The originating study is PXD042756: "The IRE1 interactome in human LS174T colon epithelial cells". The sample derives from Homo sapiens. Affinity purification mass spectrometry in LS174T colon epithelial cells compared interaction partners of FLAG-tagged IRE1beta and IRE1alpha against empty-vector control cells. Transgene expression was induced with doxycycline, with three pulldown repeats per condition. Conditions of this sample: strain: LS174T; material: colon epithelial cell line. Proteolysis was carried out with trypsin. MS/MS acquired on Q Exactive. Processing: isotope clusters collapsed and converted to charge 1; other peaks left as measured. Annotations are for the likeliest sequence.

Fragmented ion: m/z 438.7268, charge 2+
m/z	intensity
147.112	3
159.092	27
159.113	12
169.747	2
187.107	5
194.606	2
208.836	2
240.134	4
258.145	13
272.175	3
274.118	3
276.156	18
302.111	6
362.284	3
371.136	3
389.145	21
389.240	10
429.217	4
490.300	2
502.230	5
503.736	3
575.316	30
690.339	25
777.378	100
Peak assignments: {"y1": 147.112, "Imm-W": 159.092, "a2": 159.113, "b2": 187.107, "y2-H2O": 258.145, "internal DW-CO": 274.118, "y2": 276.156, "internal DW": 302.111, "internal SDW-H2O": 371.136, "internal SDW": 389.145, "y3": 389.240, "internal SDWL": 502.230, "y4": 575.316, "y5": 690.339, "y6": 777.378}
Candidate: VSDWLEK 99%
Calculated monoisotopic mass: 875.4389 Da
Precursor mass error: +0.2 ppm
Explained intensity: 91%
Cleavages seen: 6 of 6
From protein: Serine/threonine-protein kinase/endoribonuclease IRE2 (ERN2, Q76MJ5)
Measured neutral mass: 875.439 Da
Cleavage: one end was not made by the enzyme
Residues whose order the peaks leave open: none